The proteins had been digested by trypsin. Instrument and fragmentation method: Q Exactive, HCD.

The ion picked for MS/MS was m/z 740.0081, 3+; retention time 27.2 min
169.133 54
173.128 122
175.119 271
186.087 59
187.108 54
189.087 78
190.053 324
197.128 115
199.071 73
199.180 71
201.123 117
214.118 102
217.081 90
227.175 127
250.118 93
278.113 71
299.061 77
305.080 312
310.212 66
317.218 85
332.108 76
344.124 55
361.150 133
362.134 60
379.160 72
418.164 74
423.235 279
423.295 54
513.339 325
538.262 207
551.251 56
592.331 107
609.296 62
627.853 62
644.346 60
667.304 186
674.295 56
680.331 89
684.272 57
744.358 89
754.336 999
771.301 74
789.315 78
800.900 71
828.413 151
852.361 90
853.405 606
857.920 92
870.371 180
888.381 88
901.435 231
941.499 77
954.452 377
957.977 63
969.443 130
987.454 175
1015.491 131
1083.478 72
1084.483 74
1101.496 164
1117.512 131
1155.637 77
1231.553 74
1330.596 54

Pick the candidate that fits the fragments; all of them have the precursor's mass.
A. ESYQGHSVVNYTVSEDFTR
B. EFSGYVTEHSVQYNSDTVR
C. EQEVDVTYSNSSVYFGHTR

It is A, ESYQGHSVVNYTVSEDFTR. How many b and y ions match? 15 for A, 1 for B and 1 for C.

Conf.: 0.99
Fragment ions: {"754.336": "y6", "853.405": "y7", "954.452": "y8", "423.235": "y3", "175.119": "y1", "538.262": "y4", "667.304": "y5", "870.371": "b8-H2O", "987.454": "b9", "1101.496": "b10", "361.150": "internal SYQ-H2O", "1117.512": "y9", "969.443": "b9-H2O", "173.128": "internal TV-CO", "201.123": "internal TV", "214.118": "internal VN", "250.118": "internal NY-CO", "217.081": "b2", "888.381": "b8", "189.087": "a2", "789.315": "b7", "332.108": "internal SED", "1231.553": "y10", "771.301": "b7-H2O", "1084.483": "b10-H2O isotope", "199.071": "b2-H2O", "1083.478": "b10-H2O", "379.160": "internal SYQ", "278.113": "internal NY", "362.134": "b3-H2O", "186.087": "internal QG", "684.272": "b6-H2O", "674.295": "b12-H2O++", "551.251": "b10++", "187.108": "internal SV"}